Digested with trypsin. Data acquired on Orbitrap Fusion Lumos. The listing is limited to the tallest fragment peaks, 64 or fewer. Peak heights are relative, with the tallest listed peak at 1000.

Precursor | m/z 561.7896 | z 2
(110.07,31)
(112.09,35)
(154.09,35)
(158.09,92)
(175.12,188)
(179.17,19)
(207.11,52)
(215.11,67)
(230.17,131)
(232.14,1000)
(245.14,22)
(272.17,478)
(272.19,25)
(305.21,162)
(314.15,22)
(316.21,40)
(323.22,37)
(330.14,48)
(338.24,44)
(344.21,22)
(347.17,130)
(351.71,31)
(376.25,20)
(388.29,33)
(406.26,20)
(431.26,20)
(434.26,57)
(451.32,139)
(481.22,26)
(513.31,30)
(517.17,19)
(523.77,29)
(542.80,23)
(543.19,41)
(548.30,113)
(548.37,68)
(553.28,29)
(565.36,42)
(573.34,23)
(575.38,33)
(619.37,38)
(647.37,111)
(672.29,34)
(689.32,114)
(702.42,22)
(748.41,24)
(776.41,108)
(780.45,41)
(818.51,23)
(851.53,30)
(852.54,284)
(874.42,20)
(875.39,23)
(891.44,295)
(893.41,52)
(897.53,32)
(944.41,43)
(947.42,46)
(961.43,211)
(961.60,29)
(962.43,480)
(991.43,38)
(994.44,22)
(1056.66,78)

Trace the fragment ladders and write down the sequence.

Precursor (2+) at m/z 561.7896: neutral mass 1121.565 Da.

Here is the y series, read from the C-terminus and starting from water plus a proton (19.018):
y1 175.12: +156.10 = R
y2 232.14: +57.02 = G
y3 347.17: +115.03 = D
y(n) 689.32: +342.15 = a stretch that the mass alone does not identify
Last y -> MH+ (whole peptide): 433.25 = E with the terminal +304.21

b ions, from the N-terminus, starting at a proton (1.007):
b1 434.26: +433.25 = E with the terminal +304.21
b2 548.30: +114.04 = N
b3 647.37: +99.07 = V
b4 776.41: +129.04 = E
b5 891.44: +115.03 = D
MH+ minus water minus the last b ion: 213.12 = a mass that would fit G + R, or N + V

The matching peptide is (tmtpro)-ENVEDGR; 1121.564 Da is its calculated mass.

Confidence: 98%
Matched peaks: 112.09 R-NH3 immonium; 158.09 y1-NH3; 175.12 y1; 215.11 y2-NH3; 232.14 y2; 305.21 cleaved tag; 330.14 y3-NH3; 347.17 y3; 406.26 a1; 434.26 b1; 548.30 b2; 553.28 prec-NH3(2+); 619.37 a3; 647.37 b3; 672.29 y6-NH3; 689.32 y6; 748.41 a4; 776.41 b4; 891.44 b5